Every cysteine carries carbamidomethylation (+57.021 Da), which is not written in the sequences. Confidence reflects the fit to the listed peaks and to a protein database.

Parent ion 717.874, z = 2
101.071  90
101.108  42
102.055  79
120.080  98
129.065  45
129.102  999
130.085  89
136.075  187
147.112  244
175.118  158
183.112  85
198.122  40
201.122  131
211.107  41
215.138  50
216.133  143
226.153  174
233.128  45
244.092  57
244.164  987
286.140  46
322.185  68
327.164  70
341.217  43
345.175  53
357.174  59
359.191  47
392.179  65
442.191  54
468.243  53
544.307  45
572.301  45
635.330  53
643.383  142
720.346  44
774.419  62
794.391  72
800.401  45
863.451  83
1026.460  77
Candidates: {"SKENLLDYLDPK": 0.99}
PTMs: none; Bond coverage: 7 of 11; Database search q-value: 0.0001; Protein: Thiazole synthase (thiG, A0A0K2GH65); Taxon: Nitrospira moscoviensis; Neutral mass: 1433.733 Da; Order not fixed by the main ion series: S1-K2, N4-L5, L6-D7, Y8-L9
Assignments: y1 (147.112), y2 (244.164), y3 (359.191), y5 (635.330), y7 (863.451), b2 (216.133), b3 (345.175), b5 (572.301), y1-H2O (129.102), y1-NH3 (130.085), y2-H2O (226.153), b2-H2O (198.122), b3-H2O (327.164), b4-NH3 (442.191), a5 (544.307), int. EN (244.092), int. NLL (341.217), int. ENL (357.174), int. LDY (392.179), immonium K (101.108), immonium E (102.055), immonium Y (136.075)

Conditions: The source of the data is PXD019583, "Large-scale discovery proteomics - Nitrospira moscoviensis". The sample was obtained from Nitrospira moscoviensis. Protease used: trypsin. Spectra from Q Exactive.